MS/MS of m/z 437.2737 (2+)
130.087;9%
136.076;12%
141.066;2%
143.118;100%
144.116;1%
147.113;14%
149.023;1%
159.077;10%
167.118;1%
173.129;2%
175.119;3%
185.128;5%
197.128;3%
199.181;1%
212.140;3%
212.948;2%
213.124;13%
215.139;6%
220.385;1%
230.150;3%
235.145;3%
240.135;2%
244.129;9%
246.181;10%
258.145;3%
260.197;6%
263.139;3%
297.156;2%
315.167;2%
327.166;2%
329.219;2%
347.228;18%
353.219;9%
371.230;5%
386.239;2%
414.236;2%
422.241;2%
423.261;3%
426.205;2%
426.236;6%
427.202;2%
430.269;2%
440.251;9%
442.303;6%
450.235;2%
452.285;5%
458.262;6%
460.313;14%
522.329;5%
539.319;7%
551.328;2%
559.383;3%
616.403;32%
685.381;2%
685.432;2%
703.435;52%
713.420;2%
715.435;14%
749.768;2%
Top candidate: [Carbamidomethyl]-LSGVLTVK
Confidence: 0.85
Alternatives: none found
Mods: carbamidomethylation on the N-terminus | Error: -0.3 ppm | Bonds covered: 7 of 7 | Taxon: Mus musculus | Order taken from the database: none
Fragment assignments: 147.11 = y1, 246.18 = y2, 347.23 = y3, 460.31 = y4, 559.38 = y5, 616.40 = y6, 703.44 = y7, 258.15 = b2, 315.17 = b3, 414.24 = b4, 130.09 = y1-NH3, 329.22 = y3-H2O, 442.30 = y4-H2O, 240.14 = b2-H2O, 297.16 = b3-H2O, 143.12 = a1, 230.15 = a2, 386.24 = a4, 197.13 = internal LT-H2O, 215.14 = internal LT, 244.13 = internal SGV, 371.23 = internal GVLT

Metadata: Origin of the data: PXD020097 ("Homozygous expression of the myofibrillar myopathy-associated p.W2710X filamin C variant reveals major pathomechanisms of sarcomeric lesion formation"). The sample originates from Mus musculus. Experimental condition: material: soleus muscle fiber sarcoplasm, laser-microdissected; extract: tryptic digest. Cleaved with trypsin. Run on Q Exactive.